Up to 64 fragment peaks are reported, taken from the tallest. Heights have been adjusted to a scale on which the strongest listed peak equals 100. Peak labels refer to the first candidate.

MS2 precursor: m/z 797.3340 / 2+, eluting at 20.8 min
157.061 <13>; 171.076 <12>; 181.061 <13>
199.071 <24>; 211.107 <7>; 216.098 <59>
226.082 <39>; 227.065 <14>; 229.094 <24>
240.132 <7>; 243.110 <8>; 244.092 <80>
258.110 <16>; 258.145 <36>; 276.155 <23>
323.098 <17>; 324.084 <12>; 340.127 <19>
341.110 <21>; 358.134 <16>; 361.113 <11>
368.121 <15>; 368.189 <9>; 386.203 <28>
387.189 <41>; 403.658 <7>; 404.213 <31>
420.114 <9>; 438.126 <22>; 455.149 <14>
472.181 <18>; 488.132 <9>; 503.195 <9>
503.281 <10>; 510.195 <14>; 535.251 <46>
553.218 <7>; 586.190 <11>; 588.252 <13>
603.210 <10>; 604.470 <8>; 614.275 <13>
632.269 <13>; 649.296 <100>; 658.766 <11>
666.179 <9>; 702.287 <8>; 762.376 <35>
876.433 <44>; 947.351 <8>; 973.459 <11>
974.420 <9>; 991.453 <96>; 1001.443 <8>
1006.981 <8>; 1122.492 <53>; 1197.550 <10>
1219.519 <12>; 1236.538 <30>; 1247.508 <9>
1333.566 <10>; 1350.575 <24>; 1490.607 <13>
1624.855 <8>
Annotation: 216.098 -> a2, 226.082 -> b2-18, 227.065 -> b2-17, 229.094 -> NN internal, 244.092 -> b2, 258.110 -> QE internal, 258.145 -> y2-18, 276.155 -> y2, 340.127 -> b3-18, 341.110 -> b3-17, 358.134 -> b3, 386.203 -> y3-18, 387.189 -> y3-17, 404.213 -> y3, 455.149 -> b4-17, 472.181 -> b4, 535.251 -> y4, 586.190 -> b5-17, 603.210 -> b5, 632.269 -> y5-17, 649.296 -> y5, 762.376 -> y6, 876.433 -> y7, 974.420 -> y8-17, 991.453 -> y8, 1122.492 -> y9, 1219.519 -> y10-17, 1236.538 -> y10, 1333.566 -> y11-17, 1350.575 -> y11
Top candidate: NENNMDNINMQEK - 99%
Modifications: none
Chemical formula: C61H100N20O26S2
Monoisotopic mass: 1592.6559 Da
Precursor mass error: -1.5 ppm
Matched intensity: 72%
Bonds covered: 10 of 12
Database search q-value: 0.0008
Neutral mass: 1592.653 Da
Cleavage: one end was not made by the enzyme

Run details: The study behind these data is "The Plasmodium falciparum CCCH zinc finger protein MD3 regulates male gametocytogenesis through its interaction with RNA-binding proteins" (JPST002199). Recorded for this sample: organism: Plasmodium falciparum. Digestion enzyme: trypsin. MS/MS fragmentation: HCD.